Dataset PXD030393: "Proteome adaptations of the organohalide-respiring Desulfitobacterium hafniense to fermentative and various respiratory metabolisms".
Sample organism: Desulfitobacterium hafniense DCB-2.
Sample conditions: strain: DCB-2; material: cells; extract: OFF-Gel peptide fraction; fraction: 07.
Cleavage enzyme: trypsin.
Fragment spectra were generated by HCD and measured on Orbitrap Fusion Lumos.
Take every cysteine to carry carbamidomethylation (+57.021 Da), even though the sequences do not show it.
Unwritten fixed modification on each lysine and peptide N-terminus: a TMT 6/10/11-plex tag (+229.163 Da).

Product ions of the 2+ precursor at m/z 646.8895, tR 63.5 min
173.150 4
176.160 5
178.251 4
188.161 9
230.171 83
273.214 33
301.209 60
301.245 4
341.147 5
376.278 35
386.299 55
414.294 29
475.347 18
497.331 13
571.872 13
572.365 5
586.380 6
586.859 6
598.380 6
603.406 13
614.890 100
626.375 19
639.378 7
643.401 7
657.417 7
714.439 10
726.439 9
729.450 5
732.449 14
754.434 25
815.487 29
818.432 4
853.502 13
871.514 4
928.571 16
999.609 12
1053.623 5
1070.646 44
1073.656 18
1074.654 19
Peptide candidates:
1) AIM(ox)EQVK [99%]
Mods: oxidation on M3 | Theoretical neutral mass: 1291.7576 Da | Precursor error: +5.3 ppm | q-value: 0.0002 | Protein's organism: Desulfitobacterium hafniense | Order not fixed by the main ion series: none
Labelled peaks: y1 (376.28), y2 (475.35), y3 (603.41), y4 (732.45), b1 (301.21), b2 (414.29), b5 (818.43), y3-NH3 (586.38), y4-H2O (714.44), y5-CH4SO (815.49), y6-CH4SO (928.57), b3-CH4SO (497.33), b4-CH4SO (626.38), b5-CH4SO (754.43), b6-CH4SO (853.50), a1 (273.21), a2 (386.30), p-CH4SO^2+ (614.89), tag ion (230.17)